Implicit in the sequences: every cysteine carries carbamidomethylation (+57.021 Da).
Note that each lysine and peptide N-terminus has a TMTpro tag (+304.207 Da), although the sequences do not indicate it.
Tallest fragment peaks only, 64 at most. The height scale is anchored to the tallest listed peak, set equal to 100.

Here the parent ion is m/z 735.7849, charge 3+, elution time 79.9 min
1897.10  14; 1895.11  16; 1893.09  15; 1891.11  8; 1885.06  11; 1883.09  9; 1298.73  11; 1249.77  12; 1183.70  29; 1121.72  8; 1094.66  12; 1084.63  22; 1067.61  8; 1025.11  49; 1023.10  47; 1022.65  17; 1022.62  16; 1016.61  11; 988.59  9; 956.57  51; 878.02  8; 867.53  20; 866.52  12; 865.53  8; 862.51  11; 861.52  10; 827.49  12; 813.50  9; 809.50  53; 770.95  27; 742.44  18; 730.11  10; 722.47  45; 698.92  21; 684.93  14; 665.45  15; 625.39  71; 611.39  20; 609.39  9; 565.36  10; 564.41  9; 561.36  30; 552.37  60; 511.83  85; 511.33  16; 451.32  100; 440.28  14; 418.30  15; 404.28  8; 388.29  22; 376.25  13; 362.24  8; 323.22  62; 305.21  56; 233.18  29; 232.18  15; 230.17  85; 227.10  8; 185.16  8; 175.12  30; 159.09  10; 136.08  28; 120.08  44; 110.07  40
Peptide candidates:
- GKLDVQFSGLTK (0.99)
PTMs: only the fixed ones; Chemical formula: C82[13C]21H172N18[15N]6O27; Intensity explained: 52%; Cleavages seen: 10 of 11; Protein: Filamin-A (FLNA, P21333); Species: Homo sapiens; Observed mass: 2204.333 Da; Residues the ladder does not order: K2-L3
Ions assigned: [(120.08, "immonium F"), (305.21, "whole tag"), (362.24, "b1"), (451.32, "y1"), (511.83, "b4^2"), (552.37, "y2"), (561.36, "b5^2"), (625.39, "b6^2"), (665.45, "y3"), (698.92, "b7^2"), (722.47, "y4"), (730.11, "precursor-NH3^3"), (742.44, "b8^2"), (770.95, "b9^2"), (809.50, "y5"), (827.49, "b10^2"), (878.02, "b11^2"), (956.57, "y6"), (1022.65, "b4"), (1067.61, "y7-NH3"), (1084.63, "y7"), (1121.72, "b5"), (1183.70, "y8"), (1249.77, "b6"), (1298.73, "y9")]

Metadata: This sample is of Homo sapiens origin. The digesting enzyme was trypsin. MS/MS on Orbitrap Exploris 480, fragmentation by HCD.